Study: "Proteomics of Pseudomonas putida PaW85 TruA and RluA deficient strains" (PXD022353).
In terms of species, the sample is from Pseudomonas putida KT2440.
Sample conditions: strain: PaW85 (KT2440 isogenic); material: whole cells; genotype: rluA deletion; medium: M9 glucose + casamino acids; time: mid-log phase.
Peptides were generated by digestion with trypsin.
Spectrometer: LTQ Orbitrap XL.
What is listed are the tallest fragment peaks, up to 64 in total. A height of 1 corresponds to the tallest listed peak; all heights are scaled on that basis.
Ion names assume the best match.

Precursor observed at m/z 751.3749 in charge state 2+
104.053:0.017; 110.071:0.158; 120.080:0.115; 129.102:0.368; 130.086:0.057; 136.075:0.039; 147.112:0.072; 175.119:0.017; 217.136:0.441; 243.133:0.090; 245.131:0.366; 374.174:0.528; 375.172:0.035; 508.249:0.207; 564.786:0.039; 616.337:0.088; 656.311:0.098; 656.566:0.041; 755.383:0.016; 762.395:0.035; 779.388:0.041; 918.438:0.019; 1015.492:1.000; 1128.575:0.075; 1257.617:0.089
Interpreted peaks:
104.053 imm. M
110.071 imm. H
136.075 imm. Y
175.119 y1
217.136 a2
243.133 LE internal
245.131 b2
374.174 b3
508.249 y8²⁺
564.786 y9²⁺
755.383 y6
918.438 y7
1015.492 y8
1128.575 y9
1257.617 y10
Rank 1: MLELPYNSLHER
Match probability: 99%
Molecular formula: C66H104N18O20S
Mass error: -2.8 ppm
Share of listed intensity explained: 77%
Bond coverage: 6 of 11
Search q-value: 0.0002
Precursor neutral mass: 1500.735 Da
Order taken from the database: M1-L2, N7-E11